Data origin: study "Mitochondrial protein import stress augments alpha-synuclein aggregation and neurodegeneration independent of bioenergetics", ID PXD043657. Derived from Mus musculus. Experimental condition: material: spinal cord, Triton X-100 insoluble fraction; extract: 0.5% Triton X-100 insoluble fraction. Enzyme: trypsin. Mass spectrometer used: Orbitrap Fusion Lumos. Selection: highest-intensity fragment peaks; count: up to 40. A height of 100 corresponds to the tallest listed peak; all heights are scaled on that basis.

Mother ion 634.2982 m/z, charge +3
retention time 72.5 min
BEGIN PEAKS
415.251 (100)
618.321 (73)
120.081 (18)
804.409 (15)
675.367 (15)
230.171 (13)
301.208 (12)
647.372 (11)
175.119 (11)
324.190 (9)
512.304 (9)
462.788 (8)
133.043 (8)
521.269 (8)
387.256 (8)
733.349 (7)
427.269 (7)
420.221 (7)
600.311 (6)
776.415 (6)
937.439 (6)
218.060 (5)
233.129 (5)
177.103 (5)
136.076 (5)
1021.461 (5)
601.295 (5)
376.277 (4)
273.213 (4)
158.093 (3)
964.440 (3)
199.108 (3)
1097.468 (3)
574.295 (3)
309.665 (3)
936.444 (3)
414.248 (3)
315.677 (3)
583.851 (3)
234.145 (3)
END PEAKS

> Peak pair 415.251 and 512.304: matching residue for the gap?
That is a gap of 97.053, so it matches proline (P) (residue mass 97.053).

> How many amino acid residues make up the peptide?
15 residues in total.

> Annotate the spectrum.
120.081: immonium F
133.043: immonium C(cam)
136.076: immonium Y
158.093: y1-NH3
175.119: y1
199.108: int PT
218.060: int C[Carbamidomethyl]G
230.171: cleaved tag
273.213: a1
301.208: b1
309.665: y6++
387.256: a2
415.251: b2
420.221: y4
512.304: b3
521.269: y5
600.311: y6-H2O
601.295: y6-NH3
618.321: y6
647.372: a4
675.367: b4
733.349: y7
776.415: a5
804.409: b5
936.444: a6
937.439: y9
964.440: b6
1021.461: b7
1097.468: y10

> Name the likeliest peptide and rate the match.
[TMT6plex]-ANPYEC[Carbamidomethyl]GFDPTSSAR, 99%

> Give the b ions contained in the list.
b1, b2, b3, b4, b5, b6 and b7.

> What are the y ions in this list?
y1, y4, y5, y6, y7, y9 and y10.

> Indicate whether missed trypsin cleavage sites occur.
Missed cleavages: none.